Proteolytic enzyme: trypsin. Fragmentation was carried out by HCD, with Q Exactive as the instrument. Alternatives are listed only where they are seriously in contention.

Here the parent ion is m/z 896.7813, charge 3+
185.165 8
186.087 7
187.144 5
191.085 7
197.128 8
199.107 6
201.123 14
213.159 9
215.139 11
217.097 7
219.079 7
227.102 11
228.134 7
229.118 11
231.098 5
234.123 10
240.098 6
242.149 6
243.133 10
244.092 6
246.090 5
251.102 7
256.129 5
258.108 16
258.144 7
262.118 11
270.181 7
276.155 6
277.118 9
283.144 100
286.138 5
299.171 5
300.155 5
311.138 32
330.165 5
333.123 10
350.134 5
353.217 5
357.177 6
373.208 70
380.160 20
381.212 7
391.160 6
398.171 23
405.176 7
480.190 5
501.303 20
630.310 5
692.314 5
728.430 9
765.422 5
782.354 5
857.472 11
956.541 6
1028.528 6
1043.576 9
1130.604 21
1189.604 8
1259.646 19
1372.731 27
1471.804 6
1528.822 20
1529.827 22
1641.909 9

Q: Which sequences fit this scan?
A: FYSMNFEQLGVLESSVENLKPEK (high, 99%)

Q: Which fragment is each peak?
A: y2 276.155; y3 373.208; y4 501.303; y6 728.430; y7 857.472; y8 956.541; y9 1043.576; y10 1130.604; y11 1259.646; y12 1372.731; y13 1471.804; y14 1528.822; y15 1641.909; y21^2 1189.604; b2 311.138; b3 398.171; y2-H2O 258.144; y4-H2O^2 242.149; b3-H2O 380.160; a2 283.144; int. VL-CO 185.165; int. SM-CO 191.085; int. PE-CO 199.107; int. VE-CO 201.123; int. VL 213.159; int. LE-CO 215.139; int. SM 219.079; int. PE 227.102; int. NL 228.134; int. VE 229.118; int. NF-CO 234.123; int. EQ-H2O 240.098; int. LE 243.133; int. EN 244.092; int. MN 246.090; int. YS 251.102; int. EQ 258.108; int. NF 262.118; int. LGV 270.181; int. FE 277.118; int. QLG 299.171; int. LES 330.165; int. SMN 333.123; int. ENL 357.177; int. NFE 391.160; int. FEQ 405.176; int. SMNF 480.190; y14 isotope 1529.827

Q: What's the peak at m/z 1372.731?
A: The ion observed at m/z 1372.731 is y12. It represents the last 12 residues (LESSVENLKPEK), charge 1+.

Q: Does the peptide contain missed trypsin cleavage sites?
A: Missed cleavages: none.